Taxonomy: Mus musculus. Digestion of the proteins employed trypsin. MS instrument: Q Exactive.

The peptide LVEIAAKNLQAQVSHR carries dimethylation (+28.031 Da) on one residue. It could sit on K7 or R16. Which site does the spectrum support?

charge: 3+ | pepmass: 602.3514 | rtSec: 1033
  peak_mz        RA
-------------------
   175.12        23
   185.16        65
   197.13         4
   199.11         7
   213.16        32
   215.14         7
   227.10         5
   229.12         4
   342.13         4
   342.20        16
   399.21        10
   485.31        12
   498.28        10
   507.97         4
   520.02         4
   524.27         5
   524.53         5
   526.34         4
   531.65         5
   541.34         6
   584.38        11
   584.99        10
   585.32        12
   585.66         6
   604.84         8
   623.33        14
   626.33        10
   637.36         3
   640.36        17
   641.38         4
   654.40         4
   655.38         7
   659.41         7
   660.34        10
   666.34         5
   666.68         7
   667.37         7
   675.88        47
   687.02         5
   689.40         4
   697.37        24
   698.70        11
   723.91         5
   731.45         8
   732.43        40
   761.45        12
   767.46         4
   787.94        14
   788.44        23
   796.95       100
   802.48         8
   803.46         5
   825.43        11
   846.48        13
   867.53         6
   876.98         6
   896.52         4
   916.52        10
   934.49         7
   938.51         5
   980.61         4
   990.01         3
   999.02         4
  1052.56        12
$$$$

y1 at 175.12, y6 at 697.37 and y9 at 1052.56 will fit K7 but will not fit R16. Site assignment: K7 (LVEIAAK(me2)NLQAQVSHR).

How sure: 0.90
What each peak is: y14^2 796.95; a2 185.16; y12^2 675.88; y13^2 732.43; b2 213.16; y6 697.37; y1 175.12; y14-NH3^2 788.44; y11^2 640.36; b3 342.20; y14-H2O^2 787.94; y15^2 846.48; y9 1052.56; y7 825.43; y3 399.21; y4 498.28; y5 626.33; y10^2 604.84; y12-NH3^2 667.37; b8 867.53; y8 938.51; y13-NH3^2 723.91; int(VE) 229.12; b9 980.61